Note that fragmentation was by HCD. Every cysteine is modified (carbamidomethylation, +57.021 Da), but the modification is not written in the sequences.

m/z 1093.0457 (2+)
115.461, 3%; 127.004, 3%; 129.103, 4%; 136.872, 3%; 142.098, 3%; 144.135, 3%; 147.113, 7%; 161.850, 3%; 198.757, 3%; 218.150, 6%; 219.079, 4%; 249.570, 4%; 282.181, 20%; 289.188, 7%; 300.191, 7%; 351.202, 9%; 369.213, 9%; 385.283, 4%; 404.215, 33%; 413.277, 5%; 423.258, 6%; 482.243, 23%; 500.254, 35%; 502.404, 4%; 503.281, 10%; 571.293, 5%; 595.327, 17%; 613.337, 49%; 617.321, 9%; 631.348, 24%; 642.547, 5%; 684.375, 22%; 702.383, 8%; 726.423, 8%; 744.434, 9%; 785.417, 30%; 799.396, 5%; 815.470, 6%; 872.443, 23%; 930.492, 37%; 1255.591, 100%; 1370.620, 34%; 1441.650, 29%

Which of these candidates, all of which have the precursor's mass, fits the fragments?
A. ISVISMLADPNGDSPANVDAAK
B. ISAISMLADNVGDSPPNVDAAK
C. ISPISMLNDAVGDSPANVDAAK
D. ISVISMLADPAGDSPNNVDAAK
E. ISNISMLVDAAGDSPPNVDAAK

Final answer: A, ISVISMLADPNGDSPANVDAAK.

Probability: 0.99
Fragment ions: [(129.103, "y1-H2O"), (147.113, "y1"), (218.150, "y2"), (219.079, "SM internal"), (282.181, "b3-H2O"), (289.188, "y3"), (300.191, "b3"), (385.283, "a4"), (404.215, "y4"), (413.277, "b4"), (503.281, "y5"), (613.337, "b6-H2O"), (617.321, "y6"), (631.348, "b6"), (726.423, "b7-H2O"), (744.434, "b7"), (785.417, "y8"), (815.470, "b8"), (872.443, "y9"), (930.492, "b9"), (1255.591, "y13"), (1370.620, "y14"), (1441.650, "y15")]